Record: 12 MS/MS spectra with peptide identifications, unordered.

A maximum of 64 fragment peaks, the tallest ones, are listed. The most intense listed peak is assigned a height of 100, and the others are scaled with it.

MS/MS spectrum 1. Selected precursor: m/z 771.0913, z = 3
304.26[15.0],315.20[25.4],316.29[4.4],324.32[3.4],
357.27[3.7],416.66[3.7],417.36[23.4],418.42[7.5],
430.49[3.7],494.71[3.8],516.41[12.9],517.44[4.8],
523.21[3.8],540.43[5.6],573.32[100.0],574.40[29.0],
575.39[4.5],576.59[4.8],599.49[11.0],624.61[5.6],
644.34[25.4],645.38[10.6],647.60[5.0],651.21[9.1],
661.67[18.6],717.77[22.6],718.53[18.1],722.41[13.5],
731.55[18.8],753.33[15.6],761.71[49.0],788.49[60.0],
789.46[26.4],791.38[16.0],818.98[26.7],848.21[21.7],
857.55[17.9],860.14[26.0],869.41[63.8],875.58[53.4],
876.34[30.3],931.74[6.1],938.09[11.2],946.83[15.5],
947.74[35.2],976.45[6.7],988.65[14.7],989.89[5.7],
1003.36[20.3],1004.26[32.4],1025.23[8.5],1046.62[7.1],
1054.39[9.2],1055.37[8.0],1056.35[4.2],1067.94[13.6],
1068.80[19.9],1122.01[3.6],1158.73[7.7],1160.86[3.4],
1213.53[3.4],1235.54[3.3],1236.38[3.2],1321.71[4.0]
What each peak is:
- 304.26: y2+ +ER
- 417.36: y3+ +L
- 516.41: y4+ +V
- 573.32: y5+ +G
- 644.34: y6+ +A
- 731.55: y7+ +S
- 788.49: y8+ +G
- 875.58: y9+ +S
- 988.65: y10+ +I
- 494.71: y10++
- 576.59: y11++ +Y
- 722.41: b6+
- 1158.73: b10+
- 1321.71: b11+ +Y
- 661.67: b11++
- 717.77: b12++ +I
- 761.71: b13++ +S
- 869.41: b16++ +GSA
- 1067.94: b20++
- 857.55: y9-H2O+
- 1046.62: y19-H2O++
- 860.14: b16-H2O++
- 938.09: b18-H2O++
- 791.38: a7+
- 418.42: y3+ 13C
- 517.44: y4+ 13C
- 574.40: y5+ 13C
- 645.38: y6+ 13C
- 789.46: y8+ 13C
Proposed sequence: AKYPDFPLILYISGSAGVLER via the M+2 peak
Match probability: 0.99
Runners-up: none
Protein: Uroporphyrinogen decarboxylase (hemE, B1XIF6) | Order taken from the database: A1-F6, P7-L10

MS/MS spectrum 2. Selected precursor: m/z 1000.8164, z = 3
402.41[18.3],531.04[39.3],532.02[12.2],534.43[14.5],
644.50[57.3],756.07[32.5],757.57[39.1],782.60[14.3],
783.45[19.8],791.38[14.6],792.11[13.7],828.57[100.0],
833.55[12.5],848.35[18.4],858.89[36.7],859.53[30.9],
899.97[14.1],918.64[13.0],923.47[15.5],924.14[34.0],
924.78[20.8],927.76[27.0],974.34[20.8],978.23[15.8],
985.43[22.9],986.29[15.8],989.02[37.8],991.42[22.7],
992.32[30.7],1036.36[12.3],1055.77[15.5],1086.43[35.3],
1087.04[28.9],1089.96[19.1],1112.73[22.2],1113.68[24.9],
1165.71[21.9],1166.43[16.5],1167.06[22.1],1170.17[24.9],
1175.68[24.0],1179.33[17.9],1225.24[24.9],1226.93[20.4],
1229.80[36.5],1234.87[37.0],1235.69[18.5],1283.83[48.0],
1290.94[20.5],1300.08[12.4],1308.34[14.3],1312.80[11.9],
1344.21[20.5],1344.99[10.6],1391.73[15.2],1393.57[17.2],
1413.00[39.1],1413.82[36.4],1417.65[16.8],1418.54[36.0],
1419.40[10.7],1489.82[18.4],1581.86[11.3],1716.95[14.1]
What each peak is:
- 402.41: y3+ +NLR
- 531.04: y4+ +E
- 644.50: y5+ +L
- 757.57: y6+ +L
- 828.57: y7+ +A
- 927.76: y8+ +V
- 1055.77: y9+ +Q
- 1112.73: y10+ +G
- 1226.93: y11+ +N
- 1283.83: y12+ +G
- 756.07: y14++ +NL
- 1581.86: y15+ +A
- 791.38: y15++
- 848.35: y16++ +I
- 1089.96: y21++
- 1175.68: y23++ +GD
- 1225.24: y24++ +V
- 992.32: b9+
- 1418.54: b13+
- 1489.82: b14+ +A
- 1716.95: b16+ +NL
- 858.89: b16++
- 1086.43: b21++
- 1300.08: b25++
- 1413.00: b27++ +NL
- 782.60: y15-H2O++
- 974.34: b9-H2O+
- 1290.94: b25-H2O++
- 532.02: y4+ 13C
- 1419.40: b13+ 13C
Proposed sequence: C[+57.0215]DDC[+57.0215]VGDAVNQAIANLGNGQVALLENLR via the M+1 peak
Match probability: 0.99
Runners-up: none
Protein: Phosphoglycerate kinase (pgk, B1XNQ1) | Order taken from the database: C1-C4, G6-D7, A8-V9, N10-A12, N15-L16, N26-L27

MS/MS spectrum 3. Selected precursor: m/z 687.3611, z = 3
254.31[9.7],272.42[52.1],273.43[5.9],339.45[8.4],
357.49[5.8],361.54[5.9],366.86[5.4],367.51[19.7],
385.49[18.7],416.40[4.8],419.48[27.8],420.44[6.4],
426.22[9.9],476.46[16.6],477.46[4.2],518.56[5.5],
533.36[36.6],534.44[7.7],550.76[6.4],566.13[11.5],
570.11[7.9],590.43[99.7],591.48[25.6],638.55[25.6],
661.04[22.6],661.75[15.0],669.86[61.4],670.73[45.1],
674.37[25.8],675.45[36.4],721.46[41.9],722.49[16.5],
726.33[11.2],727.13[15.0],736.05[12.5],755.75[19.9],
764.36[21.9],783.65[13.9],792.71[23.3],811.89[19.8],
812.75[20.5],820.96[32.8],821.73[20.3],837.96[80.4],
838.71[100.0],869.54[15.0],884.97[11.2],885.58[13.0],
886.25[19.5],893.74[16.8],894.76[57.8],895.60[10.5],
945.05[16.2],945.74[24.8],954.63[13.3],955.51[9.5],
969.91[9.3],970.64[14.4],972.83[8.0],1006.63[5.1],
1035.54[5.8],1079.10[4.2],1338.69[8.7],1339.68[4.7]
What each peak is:
- 419.48: y3+ +FPR
- 476.46: y4+ +G
- 533.36: y5+ +G
- 590.43: y6+ +G
- 721.46: y7+ +M
- 361.54: y7++
- 1035.54: y10+ +DQA
- 518.56: y10++
- 837.96: y17++
- 945.05: y19++ +TI
- 385.49: b4+
- 669.86: b14++
- 764.36: b16++ +MG
- 820.96: b18++ +GG
- 566.13: y11-H2O++
- 367.51: b4-H2O+
- 893.74: b10-H2O+
- 661.04: b14-H2O++
- 783.65: b17-H2O++
- 357.49: a4+
- 254.31: b3-H2O+ or y2-H2O+
- 272.42: y2+ or b3+
- 885.58: b19-H2O++ or y18-H2O++
- 894.76: y18++ or b19++
- 420.44: y3+ 13C
- 477.46: y4+ 13C
- 534.44: y5+ 13C
- 591.48: y6+ 13C
- 722.49: y7+ 13C
Proposed sequence: VATIPSGALTLDQAMGGGFPR via the M+1 peak
Match probability: 0.99
Runners-up: none
Protein: Protein RecA (recA, P14582) | Order taken from the database: V1-A2, T3-I4, P5-L11, D12-A14, F19-R21

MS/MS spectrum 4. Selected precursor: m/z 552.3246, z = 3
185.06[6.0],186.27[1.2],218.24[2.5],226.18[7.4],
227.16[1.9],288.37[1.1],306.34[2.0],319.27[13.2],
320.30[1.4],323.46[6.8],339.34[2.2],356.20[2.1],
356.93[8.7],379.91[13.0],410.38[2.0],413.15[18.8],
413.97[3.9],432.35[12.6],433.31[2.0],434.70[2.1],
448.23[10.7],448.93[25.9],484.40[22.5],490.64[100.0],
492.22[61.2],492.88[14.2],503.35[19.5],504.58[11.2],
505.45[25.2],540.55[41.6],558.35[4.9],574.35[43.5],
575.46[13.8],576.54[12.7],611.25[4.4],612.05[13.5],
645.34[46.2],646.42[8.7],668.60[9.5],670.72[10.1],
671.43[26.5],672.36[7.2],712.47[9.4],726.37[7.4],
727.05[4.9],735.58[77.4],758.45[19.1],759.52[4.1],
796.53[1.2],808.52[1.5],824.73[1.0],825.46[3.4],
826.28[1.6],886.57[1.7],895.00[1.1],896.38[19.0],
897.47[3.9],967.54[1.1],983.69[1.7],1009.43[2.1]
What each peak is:
- 218.24: y2+ +AK
- 319.27: y3+ +T
- 432.35: y4+ +L
- 503.35: y5+ +A
- 574.35: y6+ +A
- 645.34: y7+ +A
- 323.46: y7++
- 758.45: y8+ +I
- 379.91: y8++
- 886.57: y9+ +Q
- 983.69: y10+ +P
- 492.22: y10++
- 735.58: y14++
- 185.06: b2+ +IA
- 558.35: b5+ +PEF
- 671.43: b6+ +L
- 896.38: b8+ +PQ
- 448.93: b8++
- 505.45: b9++ +I
- 612.05: b12++ +AAA
- 668.60: b13++ +L
- 540.55: b10++ or y11-NH3++
- 433.31: y4+ 13C
- 575.46: y6+ 13C
- 646.42: y7+ 13C
- 672.36: b6+ 13C
- 759.52: y8+ 13C
- 897.47: b8+ 13C
Proposed sequence: IAPEFLPQIAAALTAK via the M+1 peak
Match probability: 0.99
Runners-up: none
Protein: Gamma-glutamyl phosphate reductase (proA, B1XLA4) | Order taken from the database: I1-A2, P3-F5, A15-K16

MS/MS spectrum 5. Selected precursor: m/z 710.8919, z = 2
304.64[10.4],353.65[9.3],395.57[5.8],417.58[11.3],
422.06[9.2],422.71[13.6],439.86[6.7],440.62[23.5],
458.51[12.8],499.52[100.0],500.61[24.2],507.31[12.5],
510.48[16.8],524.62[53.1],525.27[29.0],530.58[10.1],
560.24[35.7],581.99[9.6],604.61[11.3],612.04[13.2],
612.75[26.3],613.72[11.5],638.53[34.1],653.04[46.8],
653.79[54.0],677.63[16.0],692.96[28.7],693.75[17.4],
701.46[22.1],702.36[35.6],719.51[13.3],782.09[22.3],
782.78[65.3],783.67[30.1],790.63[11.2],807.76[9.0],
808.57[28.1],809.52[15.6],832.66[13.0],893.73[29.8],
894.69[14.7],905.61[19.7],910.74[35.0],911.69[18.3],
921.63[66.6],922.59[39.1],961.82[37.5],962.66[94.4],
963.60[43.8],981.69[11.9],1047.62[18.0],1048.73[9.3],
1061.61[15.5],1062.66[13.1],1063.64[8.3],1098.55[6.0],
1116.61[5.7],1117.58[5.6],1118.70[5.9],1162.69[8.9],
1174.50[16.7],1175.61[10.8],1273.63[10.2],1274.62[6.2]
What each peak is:
- 499.52: y5+
- 612.75: y6+ +L
- 782.78: y8+ +GL
- 910.74: y9+ +Q
- 524.62: y10++ +H
- 1118.70: y11+ +A
- 560.24: y11++
- 653.04: y12++ +W
- 510.48: b4+
- 638.53: b5+ +Q
- 808.57: b7+ +GL
- 921.63: b8+ +L
- 790.63: b7-H2O+
- 893.73: y9-NH3+ or a8+
- 1047.62: y10+ or a10+
- 701.46: prec-H2O++
- 702.36: prec-NH3++
- 500.61: y5+ 13C
- 613.72: y6+ 13C
- 783.67: y8+ 13C
- 809.52: b7+ 13C
- 911.69: y9+ 13C
- 922.59: b8+ 13C
Proposed sequence: DWAHQGLLPGVVK via the M+1 peak
Match probability: 0.99
Runners-up: none
Protein: Small ribosomal subunit protein uS14 (rpsN, B1XNV8) | Order taken from the database: G6-L7, P9-K13

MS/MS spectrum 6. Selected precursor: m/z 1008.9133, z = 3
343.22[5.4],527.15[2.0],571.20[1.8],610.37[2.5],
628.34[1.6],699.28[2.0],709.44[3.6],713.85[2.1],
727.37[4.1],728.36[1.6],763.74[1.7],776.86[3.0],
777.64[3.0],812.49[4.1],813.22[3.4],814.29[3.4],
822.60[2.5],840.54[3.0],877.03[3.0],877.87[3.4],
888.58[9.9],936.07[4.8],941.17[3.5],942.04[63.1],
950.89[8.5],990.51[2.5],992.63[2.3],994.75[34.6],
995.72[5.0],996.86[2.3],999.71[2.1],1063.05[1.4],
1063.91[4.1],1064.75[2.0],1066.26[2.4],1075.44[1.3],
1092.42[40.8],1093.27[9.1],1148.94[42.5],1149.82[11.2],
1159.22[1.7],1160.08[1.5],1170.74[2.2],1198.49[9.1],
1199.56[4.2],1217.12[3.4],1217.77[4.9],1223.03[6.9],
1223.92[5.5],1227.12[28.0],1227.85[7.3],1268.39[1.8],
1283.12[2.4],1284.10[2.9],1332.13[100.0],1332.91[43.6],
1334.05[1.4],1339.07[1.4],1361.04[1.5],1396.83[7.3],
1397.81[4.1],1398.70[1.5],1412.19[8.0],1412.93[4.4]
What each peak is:
- 777.64: y14++
- 813.22: y15++ +A
- 950.89: y17++ +FE
- 1092.42: y20++ +GII
- 1148.94: y21++ +L
- 1198.49: y22++ +V
- 1227.12: y23++ +G
- 1284.10: y24++ +L
- 1332.13: y25++ +P
- 888.58: y25+++
- 942.04: y26+++ +C[+57.0215]
- 628.34: b6+
- 840.54: b8+ +VL
- 343.22: b3-H2O+
- 610.37: b6-H2O+
- 709.44: b7-H2O+
- 822.60: b8-H2O+
- 992.63: b10-H2O+
Proposed sequence: VTC[+57.0215]PLGVLGIIFEARPEALIQ[+0.9840]ITSLAIK via the M+1 peak
Match probability: 0.85
Runners-up: VTC[+57.0215]PLGVLGIIFEARPEALIQITSLAIK via the M+2 peak (0.05)
Protein: Gamma-glutamyl phosphate reductase (proA, B1XLA4) | Order taken from the database: V1-T2, G9-I11, F12-E13, R15-K28

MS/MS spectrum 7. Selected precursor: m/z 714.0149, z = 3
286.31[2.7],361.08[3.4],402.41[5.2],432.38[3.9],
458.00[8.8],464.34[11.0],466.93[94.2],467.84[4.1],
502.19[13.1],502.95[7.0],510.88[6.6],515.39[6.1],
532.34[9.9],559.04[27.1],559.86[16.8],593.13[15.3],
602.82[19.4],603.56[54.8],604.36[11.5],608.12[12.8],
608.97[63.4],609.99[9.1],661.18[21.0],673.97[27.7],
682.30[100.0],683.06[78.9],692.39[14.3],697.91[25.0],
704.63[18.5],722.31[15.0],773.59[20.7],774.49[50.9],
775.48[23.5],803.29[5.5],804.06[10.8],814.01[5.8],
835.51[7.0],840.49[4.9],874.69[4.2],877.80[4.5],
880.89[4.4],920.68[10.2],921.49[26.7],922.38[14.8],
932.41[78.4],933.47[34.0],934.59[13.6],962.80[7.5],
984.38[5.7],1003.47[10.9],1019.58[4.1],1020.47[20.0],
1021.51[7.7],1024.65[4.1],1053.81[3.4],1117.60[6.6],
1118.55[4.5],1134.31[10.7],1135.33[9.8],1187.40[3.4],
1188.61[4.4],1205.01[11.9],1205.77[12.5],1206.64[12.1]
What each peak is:
- 464.34: y3+ +C[+57.0215]ER
- 593.13: y4+ +E
- 722.31: y5+ +E
- 835.51: y6+ +L
- 932.41: y7+ +P
- 466.93: y7++
- 1003.47: y8+ +A
- 608.97: y10++ +VN
- 682.30: y11++ +F
- 803.29: y13++ +EI
- 532.34: b5+
- 661.18: b6+ +E
- 774.49: b7+ +I
- 921.49: b8+ +F
- 1020.47: b9+ +V
- 510.88: b9++
- 1205.77: b11+ +NA
- 603.56: b11++
- 1188.61: b11-NH3+
- 559.04: b10-H2O++ or y9++
- 775.48: b7+ 13C
- 922.38: b8+ 13C
- 933.47: y7+ 13C
- 1021.51: b9+ 13C
Proposed sequence: IGDFVEIFVNAPLEEC[+57.0215]ER via the M+3 peak
Match probability: 0.85
Runners-up: IGDFVEIFVN[+0.9840]APLEEC[+57.0215]ER via the M+2 peak (0.10)
Protein: Adenylyl-sulfate kinase (cysC, B1XN05) | Order taken from the database: I1-V5, C16-R18

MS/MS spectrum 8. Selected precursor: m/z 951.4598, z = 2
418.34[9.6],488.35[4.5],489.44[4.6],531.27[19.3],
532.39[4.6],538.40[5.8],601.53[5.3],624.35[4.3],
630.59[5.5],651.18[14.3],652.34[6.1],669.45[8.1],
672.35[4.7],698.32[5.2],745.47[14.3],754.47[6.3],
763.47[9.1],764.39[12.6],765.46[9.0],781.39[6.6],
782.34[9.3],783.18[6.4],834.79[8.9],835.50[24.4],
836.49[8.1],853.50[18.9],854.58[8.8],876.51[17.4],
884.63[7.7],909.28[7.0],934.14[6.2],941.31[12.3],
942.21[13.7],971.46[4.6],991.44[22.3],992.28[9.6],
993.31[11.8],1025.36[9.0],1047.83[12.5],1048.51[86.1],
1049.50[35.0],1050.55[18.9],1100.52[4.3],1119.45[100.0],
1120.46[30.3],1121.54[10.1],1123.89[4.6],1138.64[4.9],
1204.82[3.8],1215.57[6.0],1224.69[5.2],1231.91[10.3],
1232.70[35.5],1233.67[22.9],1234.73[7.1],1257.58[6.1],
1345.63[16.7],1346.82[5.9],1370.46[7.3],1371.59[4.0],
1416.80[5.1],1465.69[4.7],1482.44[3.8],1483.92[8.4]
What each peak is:
- 418.34: y3+ +NER
- 531.27: y4+ +L
- 630.59: y5+ +V
- 745.47: y6+ +D
- 876.51: y7+ +M
- 991.44: y8+ +D
- 1048.51: y9+ +G
- 1119.45: y10+ +A
- 1232.70: y11+ +I
- 1345.63: y12+ +L
- 1416.80: y13+ +A
- 669.45: b6+
- 782.34: b7+ +I
- 853.50: b8+ +A
- 1025.36: b10+ +GD
- 1483.92: b14+
- 1215.57: y11-NH3+
- 538.40: b5-H2O+
- 651.18: b6-H2O+
- 764.39: b7-H2O+
- 835.50: b8-H2O+
- 1138.64: b11-H2O+
- 1465.69: b14-H2O+
- 754.47: a7+
- 942.21: prec-H2O++
- 532.39: y4+ 13C
- 652.34: b6-H2O+ 13C
- 836.49: b8-H2O+ 13C
- 854.58: b8+ 13C
- 992.28: y8+ 13C
- 1049.50: y9+ 13C
- 1120.46: y10+ 13C
- 1233.67: y11+ 13C
- 1346.82: y12+ 13C
Proposed sequence: YGTYALIAGDMDVLNER via the M+1 peak
Match probability: 0.99
Runners-up: none
Protein: Allophycocyanin subunit beta-18 (apcF, O68967) | Order taken from the database: Y1-Y4, N15-R17

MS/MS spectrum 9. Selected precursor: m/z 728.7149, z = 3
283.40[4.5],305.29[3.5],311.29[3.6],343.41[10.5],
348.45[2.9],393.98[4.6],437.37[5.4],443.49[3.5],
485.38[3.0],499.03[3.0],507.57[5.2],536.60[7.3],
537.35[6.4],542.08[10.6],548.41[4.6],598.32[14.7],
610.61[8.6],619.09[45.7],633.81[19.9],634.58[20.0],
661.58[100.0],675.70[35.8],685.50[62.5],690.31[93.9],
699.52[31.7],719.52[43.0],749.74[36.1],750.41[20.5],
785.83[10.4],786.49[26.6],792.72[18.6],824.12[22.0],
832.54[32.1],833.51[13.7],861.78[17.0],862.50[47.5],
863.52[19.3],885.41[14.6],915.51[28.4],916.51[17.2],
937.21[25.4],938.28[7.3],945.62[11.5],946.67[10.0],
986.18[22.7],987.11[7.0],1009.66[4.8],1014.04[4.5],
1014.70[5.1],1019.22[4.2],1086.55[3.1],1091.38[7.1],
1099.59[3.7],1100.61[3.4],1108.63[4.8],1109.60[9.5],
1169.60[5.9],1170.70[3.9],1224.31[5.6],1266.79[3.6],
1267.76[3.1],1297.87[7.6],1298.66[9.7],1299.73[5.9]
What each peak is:
- 685.50: y6+
- 343.41: y6++
- 786.49: y7+ +T
- 393.98: y7++
- 885.41: y8+ +V
- 443.49: y8++
- 1014.70: y9+ +E
- 661.58: y12++ +PPI
- 824.12: y15++ +PDL
- 937.21: y17++ +PE
- 311.29: b2+ +YF
- 537.35: b4+ +PE
- 634.58: b5+ +P
- 862.50: b7+ +DL
- 1169.60: b10+ +PPI
- 1298.66: b11+ +E
- 699.52: b12++ +V
- 1019.22: b18++
- 690.31: b12-H2O++
- 945.62: b17-H2O++
- 863.52: b7+ 13C
- 1170.70: b10+ 13C
- 1299.73: b11+ 13C
Proposed sequence: YFPEPDLPPIEVTPAQLEK via the M+1 peak
Match probability: 0.99
Runners-up: none
Protein: Aspartyl/glutamyl-tRNA(Asn/Gln) amidotransferase subunit B (gatB, B1XKN8) | Order taken from the database: Y1-F2, P3-E4, D6-L7, P8-I10, P14-E18

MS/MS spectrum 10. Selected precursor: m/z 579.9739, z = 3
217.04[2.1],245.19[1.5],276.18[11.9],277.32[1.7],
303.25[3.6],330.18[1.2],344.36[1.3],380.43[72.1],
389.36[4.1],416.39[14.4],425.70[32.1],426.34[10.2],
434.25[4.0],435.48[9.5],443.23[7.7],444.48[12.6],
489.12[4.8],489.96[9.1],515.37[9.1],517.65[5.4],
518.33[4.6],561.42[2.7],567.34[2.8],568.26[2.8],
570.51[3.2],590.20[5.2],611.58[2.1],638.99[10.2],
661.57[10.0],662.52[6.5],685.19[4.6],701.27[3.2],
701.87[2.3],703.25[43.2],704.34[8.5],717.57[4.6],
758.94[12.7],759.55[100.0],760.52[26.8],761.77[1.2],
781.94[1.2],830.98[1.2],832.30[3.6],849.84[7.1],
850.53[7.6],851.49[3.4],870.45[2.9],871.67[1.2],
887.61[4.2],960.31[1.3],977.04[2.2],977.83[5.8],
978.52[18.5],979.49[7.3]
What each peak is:
- 303.25: y2+ +QR
- 416.39: y3+ +I
- 515.37: y4+ +V
- 759.55: y6+ +PF
- 380.43: y6++
- 887.61: y7+ +Q
- 444.48: y7++
- 638.99: y10++ +ELF
- 590.20: b5+
- 703.25: b6+ +L
- 850.53: b7+ +F
- 425.70: b7++
- 978.52: b8+ +Q
- 489.96: b8++
- 661.57: b11++ +PFV
- 443.23: b4-H2O+
- 704.34: b6+ 13C
- 760.52: y6+ 13C
- 851.49: b7+ 13C
- 979.49: b8+ 13C
Proposed sequence: EM[+15.9949]AIELFQPFVIQR via the M+1 peak
Match probability: 0.99
Runners-up: none
Protein: DNA-directed RNA polymerase subunit gamma (rpoC1, Q55085) | Order taken from the database: E1-I4, P9-F10, Q13-R14

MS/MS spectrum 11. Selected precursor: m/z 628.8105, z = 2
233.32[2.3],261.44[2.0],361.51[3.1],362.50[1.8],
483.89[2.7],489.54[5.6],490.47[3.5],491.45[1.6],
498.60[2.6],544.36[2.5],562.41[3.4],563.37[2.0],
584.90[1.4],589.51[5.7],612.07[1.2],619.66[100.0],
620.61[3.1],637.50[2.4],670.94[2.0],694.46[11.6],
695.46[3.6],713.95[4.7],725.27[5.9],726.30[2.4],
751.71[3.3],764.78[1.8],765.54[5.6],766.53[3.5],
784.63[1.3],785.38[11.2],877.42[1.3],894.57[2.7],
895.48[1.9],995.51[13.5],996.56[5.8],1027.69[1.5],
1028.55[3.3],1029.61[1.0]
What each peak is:
- 361.51: y2+ +WR
- 637.50: y4+ +FE
- 694.46: y5+ +G
- 765.54: y6+ +A
- 894.57: y7+ +E
- 995.51: y8+ +T
- 498.60: y8++
- 261.44: b2+ +IF
- 562.41: b5+ +TEA
- 766.53: b7+ +GF
- 544.36: b5-H2O+
- 233.32: a2+
- 619.66: prec-H2O++
- 695.46: y5+ 13C
- 996.56: y8+ 13C
Proposed sequence: IFTEAGFEWR via the M+1 peak
Match probability: 0.99
Runners-up: none
Protein: 3-isopropylmalate dehydratase large subunit (leuC, B1XLQ6) | Order taken from the database: I1-F2, W9-R10

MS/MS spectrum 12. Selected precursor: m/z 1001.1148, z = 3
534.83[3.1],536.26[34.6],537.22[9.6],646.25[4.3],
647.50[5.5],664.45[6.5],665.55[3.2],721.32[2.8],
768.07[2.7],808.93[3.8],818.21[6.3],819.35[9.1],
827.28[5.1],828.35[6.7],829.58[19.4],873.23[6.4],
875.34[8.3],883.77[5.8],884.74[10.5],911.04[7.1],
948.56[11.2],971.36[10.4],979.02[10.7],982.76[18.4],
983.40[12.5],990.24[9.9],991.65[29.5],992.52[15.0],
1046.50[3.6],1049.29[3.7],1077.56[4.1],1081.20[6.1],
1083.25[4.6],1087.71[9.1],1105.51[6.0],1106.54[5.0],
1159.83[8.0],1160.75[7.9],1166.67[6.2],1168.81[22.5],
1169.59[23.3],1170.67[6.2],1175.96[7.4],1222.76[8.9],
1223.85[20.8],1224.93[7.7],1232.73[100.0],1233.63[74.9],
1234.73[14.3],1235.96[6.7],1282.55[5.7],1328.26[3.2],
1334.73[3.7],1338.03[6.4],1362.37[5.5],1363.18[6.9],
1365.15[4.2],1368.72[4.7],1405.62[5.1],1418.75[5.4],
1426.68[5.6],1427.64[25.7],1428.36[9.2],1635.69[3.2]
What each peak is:
- 536.26: y4+
- 664.45: y5+ +Q
- 827.28: y6+ +Y
- 990.24: y7+ +Y
- 1105.51: y8+ +D
- 1046.50: b9+
- 1635.69: b14+
- 1168.81: b20++
- 1232.73: b21++ +Q
- 875.34: b15-NH3++ or b15-H2O++
- 537.22: y4+ 13C
- 665.55: y5+ 13C
- 1106.54: y8+ 13C
Proposed sequence: TRVEADC[+57.0215]TIEDTMIMGADYYQPYEK via the M+2 peak
Match probability: 0.95
Runners-up: none
Protein: Glucose-1-phosphate adenylyltransferase (glgC, B1XLF1) | Order taken from the database: T1-I9, E10-I14, M15-A17, P22-K25

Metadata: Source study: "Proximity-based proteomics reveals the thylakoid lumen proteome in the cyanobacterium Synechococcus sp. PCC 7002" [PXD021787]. Species in the dataset: Synechococcus sp. and Picosynechococcus sp. PCC 7002. APEX2 proximity labelling was used to map the thylakoid lumen proteome of the cyanobacterium Synechococcus sp. PCC 7002. Biotinylated proteins from cells expressing lumen-targeted PsbU-APEX2 were compared with those from cells expressing cytoplasmic GFP-APEX2 (two independent samples each) by label-free proteomics. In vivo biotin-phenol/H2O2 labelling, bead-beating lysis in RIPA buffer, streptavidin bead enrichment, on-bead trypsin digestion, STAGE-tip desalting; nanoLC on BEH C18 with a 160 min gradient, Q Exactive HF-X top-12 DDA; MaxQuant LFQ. Cleavage enzyme: trypsin. The spectra were recorded on Q Exactive HF-X. MS2 resolution: low (0.5 m/z tolerance).